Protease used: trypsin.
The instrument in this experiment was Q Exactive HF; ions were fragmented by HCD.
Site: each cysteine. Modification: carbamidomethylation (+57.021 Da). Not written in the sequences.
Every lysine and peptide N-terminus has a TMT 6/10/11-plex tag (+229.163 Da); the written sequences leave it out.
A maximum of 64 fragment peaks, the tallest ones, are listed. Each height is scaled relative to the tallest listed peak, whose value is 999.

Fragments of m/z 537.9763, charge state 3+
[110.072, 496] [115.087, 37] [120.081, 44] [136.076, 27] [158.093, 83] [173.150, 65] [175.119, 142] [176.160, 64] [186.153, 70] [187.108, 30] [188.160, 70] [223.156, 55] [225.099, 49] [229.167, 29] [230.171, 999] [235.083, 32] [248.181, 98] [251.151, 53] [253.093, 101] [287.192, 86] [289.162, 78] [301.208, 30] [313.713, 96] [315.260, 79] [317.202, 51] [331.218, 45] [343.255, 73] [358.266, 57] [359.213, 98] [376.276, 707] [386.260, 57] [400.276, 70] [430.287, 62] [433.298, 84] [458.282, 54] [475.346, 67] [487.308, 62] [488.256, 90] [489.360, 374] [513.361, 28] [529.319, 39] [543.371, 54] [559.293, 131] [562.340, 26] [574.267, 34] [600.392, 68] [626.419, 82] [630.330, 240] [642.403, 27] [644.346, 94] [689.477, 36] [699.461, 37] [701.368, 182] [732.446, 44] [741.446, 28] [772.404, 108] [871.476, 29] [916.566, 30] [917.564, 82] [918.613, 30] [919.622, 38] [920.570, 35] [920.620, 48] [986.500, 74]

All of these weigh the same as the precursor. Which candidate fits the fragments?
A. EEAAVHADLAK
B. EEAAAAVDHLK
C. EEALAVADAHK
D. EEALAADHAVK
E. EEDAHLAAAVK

Choice B (EEAAAAVDHLK). Matches among the b and y ions: 5 for A, 13 for B, 4 for C, 5 for D and 4 for E.

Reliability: very high, 99%
Fragment assignments:
230.171: intact tag
376.276: y1
110.072: immonium H
489.360: y2
630.330: b4
701.368: b5
559.293: b3
772.404: b6
253.093: internal DH
359.213: b1
313.713: y3^2
488.256: b2
626.419: y3
986.500: b8
358.266: y1-18
223.156: internal HL-28
251.151: internal HL
225.099: internal DH-28
331.218: a1
871.476: b7
741.446: y4